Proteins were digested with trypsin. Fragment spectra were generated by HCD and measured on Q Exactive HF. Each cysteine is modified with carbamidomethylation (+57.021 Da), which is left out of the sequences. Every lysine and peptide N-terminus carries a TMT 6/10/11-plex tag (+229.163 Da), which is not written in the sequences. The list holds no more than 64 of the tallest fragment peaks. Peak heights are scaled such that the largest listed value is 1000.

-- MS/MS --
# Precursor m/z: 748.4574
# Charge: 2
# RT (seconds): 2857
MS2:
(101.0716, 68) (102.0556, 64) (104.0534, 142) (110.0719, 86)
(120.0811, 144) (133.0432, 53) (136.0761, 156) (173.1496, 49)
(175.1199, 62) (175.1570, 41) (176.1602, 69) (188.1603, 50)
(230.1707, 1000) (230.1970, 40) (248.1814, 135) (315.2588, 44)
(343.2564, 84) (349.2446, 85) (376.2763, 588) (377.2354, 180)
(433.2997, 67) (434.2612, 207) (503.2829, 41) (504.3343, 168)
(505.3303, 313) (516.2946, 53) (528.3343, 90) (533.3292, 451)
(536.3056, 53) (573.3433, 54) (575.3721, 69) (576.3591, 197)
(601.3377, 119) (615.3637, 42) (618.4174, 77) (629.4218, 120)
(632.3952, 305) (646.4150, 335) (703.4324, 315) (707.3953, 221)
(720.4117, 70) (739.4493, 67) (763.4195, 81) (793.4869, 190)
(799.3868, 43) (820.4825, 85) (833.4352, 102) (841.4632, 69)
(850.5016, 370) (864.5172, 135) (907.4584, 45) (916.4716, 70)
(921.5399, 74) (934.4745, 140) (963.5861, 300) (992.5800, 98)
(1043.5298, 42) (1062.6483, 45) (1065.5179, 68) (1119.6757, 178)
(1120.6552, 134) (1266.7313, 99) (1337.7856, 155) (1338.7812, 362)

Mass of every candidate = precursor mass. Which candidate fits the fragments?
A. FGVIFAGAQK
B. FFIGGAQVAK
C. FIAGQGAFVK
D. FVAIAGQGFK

Answer: A

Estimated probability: 99%
Marked peaks:
y1 376.2763
y2 504.3343
y3 575.3721
y4 632.3952
y5 703.4324
y6 850.5016
y7 963.5861
y8 1062.6483
y9 1119.6757
b1 377.2354
b2 434.2612
b3 533.3292
b4 646.4150
b5 793.4869
b6 864.5172
b7 921.5399
b8 992.5800
y4-17 615.3637
a1 349.2446
a3 505.3303
a4 618.4174
precursor-18^2+ 739.4493
imm Q 101.0716
imm F 120.0811
cleaved tag 230.1707